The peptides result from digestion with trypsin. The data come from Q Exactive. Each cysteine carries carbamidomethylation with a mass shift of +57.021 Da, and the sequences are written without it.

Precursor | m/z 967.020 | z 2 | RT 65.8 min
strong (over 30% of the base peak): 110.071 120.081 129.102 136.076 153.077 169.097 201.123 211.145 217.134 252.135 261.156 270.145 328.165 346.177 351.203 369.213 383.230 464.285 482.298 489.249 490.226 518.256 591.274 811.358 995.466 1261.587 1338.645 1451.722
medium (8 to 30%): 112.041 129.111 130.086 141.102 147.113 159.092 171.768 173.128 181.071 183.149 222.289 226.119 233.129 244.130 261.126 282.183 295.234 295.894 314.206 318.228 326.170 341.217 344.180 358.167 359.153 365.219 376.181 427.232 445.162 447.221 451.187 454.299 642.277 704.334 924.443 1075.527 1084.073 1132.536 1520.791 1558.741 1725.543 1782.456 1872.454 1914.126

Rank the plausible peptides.
IPATVITEIALGYTNNDK (firm)

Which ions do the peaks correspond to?
270.145 (internal-PAT), 811.358 (y7), 252.135 (internal-PAT-H2O), 369.213 (internal-PATV), 482.298 (b5), 136.076 (Y immonium), 129.102 (y1-H2O), 211.145 (b2), 591.274 (y5), 1338.645 (y12), 383.230 (b4), 490.226 (y4), 464.285 (b5-H2O), 147.113 (y1), 365.219 (b4-H2O), 924.443 (y8), 376.181 (y3), 344.180 (internal-ITE), 282.183 (b3), 454.299 (a5), 130.086 (y1-NH3), 183.149 (a2), 244.130 (y2-H2O), 359.153 (y3-NH3), 314.206 (internal-TVI)
Likely co-fragmented peptide: DLPFTVEGAASAAWAADNK, 2+, precursor 967.47. Ions: 261.156 (y2), 326.170 (b3), 447.221 (y4), 518.256 (y5), 704.334 (y6), 1132.536 (y12), 1261.587 (y13)